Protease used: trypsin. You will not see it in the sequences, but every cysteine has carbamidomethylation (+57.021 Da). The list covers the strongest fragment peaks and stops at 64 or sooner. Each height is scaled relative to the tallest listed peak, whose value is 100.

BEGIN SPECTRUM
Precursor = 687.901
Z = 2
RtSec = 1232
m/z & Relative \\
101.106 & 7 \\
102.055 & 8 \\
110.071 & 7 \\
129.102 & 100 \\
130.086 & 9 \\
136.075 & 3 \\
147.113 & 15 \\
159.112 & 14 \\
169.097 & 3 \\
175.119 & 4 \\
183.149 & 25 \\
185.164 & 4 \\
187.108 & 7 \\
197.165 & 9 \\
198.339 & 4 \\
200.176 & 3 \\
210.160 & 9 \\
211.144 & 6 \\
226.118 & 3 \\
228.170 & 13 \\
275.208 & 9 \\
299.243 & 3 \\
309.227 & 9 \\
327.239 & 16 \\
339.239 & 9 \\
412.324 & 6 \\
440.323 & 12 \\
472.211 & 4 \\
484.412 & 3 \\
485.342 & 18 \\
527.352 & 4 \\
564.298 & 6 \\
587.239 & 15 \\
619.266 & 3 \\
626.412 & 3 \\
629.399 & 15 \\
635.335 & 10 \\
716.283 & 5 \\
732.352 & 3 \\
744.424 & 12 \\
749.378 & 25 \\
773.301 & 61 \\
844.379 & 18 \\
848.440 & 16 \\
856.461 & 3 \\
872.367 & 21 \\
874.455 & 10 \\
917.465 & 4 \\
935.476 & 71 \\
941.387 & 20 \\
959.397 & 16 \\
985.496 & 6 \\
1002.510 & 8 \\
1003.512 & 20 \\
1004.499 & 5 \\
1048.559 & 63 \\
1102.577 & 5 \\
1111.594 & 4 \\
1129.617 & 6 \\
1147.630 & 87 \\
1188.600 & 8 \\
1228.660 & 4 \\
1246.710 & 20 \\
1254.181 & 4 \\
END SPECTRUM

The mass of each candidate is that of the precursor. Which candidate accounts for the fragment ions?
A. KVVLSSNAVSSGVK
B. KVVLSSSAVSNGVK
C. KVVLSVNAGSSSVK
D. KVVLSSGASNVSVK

It is C, KVVLSVNAGSSSVK.

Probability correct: 0.99
Peaks accounted for: 147.113 y1; 564.298 y6; 635.335 y7; 749.378 y8; 848.440 y9; 935.476 y10; 1048.559 y11; 1147.630 y12; 1246.710 y13; 228.170 b2; 327.239 b3; 440.323 b4; 527.352 b5; 1129.617 b12; 129.102 y1-H2O; 130.086 y1-NH3; 732.352 y8-NH3; 917.465 y10-H2O; 210.160 b2-H2O; 211.144 b2-NH3; 309.227 b3-H2O; 101.106 a1; 200.176 a2; 299.243 a3; 159.112 int. SV-CO; 169.097 int. SV-H2O; 187.108 int. SV
Probably mixed in: RAEDDEGVSVEEDGSPLKK [z=3] - 275.208 y2; 472.211 b4; 485.342 y4; 587.239 b5; 629.399 y6; 716.283 b6; 744.424 y7; 773.301 b7; 872.367 b8; 1002.510 y9